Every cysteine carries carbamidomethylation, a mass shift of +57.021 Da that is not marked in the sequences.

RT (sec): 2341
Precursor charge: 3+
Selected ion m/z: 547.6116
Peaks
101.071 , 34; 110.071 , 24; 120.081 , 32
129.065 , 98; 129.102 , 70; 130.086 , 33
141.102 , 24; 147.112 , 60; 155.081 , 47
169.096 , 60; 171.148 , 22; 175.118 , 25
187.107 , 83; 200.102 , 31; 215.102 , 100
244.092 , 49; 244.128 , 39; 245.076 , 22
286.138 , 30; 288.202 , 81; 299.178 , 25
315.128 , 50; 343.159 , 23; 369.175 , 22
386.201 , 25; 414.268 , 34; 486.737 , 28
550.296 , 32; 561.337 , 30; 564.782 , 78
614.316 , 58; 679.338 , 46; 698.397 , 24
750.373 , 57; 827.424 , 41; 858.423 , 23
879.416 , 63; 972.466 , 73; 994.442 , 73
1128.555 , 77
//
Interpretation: AGADVVGVNCHFGPIK
Posterior probability: 0.99
Other candidates: none found
PTMs: only the fixed ones; Calculated mass: 1639.8141 Da; Error: -0.7 ppm; Order not fixed by the main ion series: A1-G2, G7-V8, G13-I15
Ion assignments:
ion	m/z
internal-DV	215.102
b2	129.065
internal-DV-CO	187.107
y10++	564.782
y10	1128.555
y8	972.466
y1-H2O	129.102
y1	147.112
y11++	614.316
b4	315.128
internal-GAD	244.092
internal-GP	155.081
a2	101.071
y4	414.268
y1-NH3	130.086
imm(F)	120.081
b3	200.102
internal-ADV	286.138
y5	561.337
y8++	486.737
y6	698.397
imm(H)	110.071
y7	858.423
internal-GADV	343.159

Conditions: Species of origin: Actinia fragacea. Experimental condition: extract: SDT buffer protein extract, trypsin digest. Digestion enzyme: trypsin. Fragmentation: HCD; instrument: Q Exactive HF.